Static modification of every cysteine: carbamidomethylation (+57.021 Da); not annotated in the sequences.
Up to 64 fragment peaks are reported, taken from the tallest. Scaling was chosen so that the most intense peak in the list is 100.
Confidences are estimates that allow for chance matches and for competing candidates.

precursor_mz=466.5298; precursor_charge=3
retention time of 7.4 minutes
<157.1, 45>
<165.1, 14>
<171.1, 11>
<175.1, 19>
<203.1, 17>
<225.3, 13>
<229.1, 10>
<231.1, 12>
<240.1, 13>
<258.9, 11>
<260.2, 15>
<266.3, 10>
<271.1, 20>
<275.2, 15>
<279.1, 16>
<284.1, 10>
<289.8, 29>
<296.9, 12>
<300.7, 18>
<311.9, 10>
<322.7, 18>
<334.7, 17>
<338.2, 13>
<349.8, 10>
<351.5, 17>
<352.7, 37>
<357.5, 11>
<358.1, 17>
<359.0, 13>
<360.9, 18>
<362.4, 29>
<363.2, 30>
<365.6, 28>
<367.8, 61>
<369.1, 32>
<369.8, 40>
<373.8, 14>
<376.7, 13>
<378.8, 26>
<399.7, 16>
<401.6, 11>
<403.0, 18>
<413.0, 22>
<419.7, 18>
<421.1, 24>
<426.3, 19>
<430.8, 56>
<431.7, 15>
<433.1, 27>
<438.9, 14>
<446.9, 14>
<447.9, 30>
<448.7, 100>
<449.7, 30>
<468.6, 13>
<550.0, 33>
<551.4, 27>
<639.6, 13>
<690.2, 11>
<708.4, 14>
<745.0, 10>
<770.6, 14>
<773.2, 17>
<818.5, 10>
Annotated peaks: 284.1 is y2 +HK | 421.1 is y3 +H | 550.0 is y4 +E | 203.1 is b2 +SD | 433.1 is b4 +MV
Possible peptides:
#1 SDMVM[+15.9949]MHEHHK (45%)
#2 SDM[+15.9949]VMMHEHHK (35%)
#3 SDMVMM[+15.9949]HEHHK (10%)
The doubt is over which residue is modified.
Organism: Homo sapiens
Measured neutral mass: 1396.568 Da

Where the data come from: Material from Homo sapiens was analysed. Recorded for this sample: material: cerebrospinal fluid; time: first demyelinating attack. Enzyme used for proteolysis: trypsin. Instrument: Orbitrap Fusion. Fragments were measured at unit resolution, so match them within 0.5 m/z.